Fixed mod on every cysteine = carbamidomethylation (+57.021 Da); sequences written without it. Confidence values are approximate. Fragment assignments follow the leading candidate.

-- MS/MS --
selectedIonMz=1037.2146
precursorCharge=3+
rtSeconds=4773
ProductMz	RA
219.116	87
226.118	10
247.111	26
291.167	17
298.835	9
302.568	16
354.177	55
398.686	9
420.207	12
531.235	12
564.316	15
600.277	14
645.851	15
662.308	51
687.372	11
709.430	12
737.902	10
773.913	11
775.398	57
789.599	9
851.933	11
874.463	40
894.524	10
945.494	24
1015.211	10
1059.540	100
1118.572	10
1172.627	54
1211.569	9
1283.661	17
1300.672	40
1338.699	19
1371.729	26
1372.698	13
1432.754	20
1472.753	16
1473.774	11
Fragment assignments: 291.167 = y3, 420.207 = y4, 662.308 = y6, 775.398 = y7, 874.463 = y8, 945.494 = y9, 1059.540 = y10, 1172.627 = y11, 1300.672 = y12, 1371.729 = y13, 1472.753 = y14, 247.111 = b2, 600.277 = b6, 1118.572 = b22²⁺, 531.235 = y5-NH3, 1283.661 = y12-NH3, 645.851 = b13-H2O²⁺, 219.116 = a2, 226.118 = int(QP), 354.177 = int(PGAQ), 564.316 = int(PGAQPL)
Best candidate: M[Oxidation]VPGAQPLKVGDVLDTTAQINAVINQESGK (90%)
Molecular formula: C133H225N37O46S | Precursor error: +3.0 ppm | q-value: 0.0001 | Source protein: Fatty acid synthase subunit beta (ASPBRDRAFT_194025, A0A1L9UV02) | Residues: 1382-1411 | Taxon: Aspergillus brasiliensis | Precursor neutral mass: 3108.622 Da | Order not fixed by the main ion series: M1-V2, P3-Q6, P7-T16, N25-Q26, S28-K30

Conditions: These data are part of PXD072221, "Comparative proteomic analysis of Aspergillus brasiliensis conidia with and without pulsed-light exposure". The sample material stems from Aspergillus brasiliensis CBS 101740. Shotgun proteomics compared Aspergillus brasiliensis conidia exposed to a high-fluence pulsed-light treatment (xenon lamp) with untreated conidia, to assess molecular alterations such as oxidative damage. Four biological replicates per condition, label-free. Conditions of this sample: strain: CBS 101740; material: conidia; treatment: untreated control; dose: 0 J/cm2. The protease used was trypsin. Source instrument: Q Exactive HF.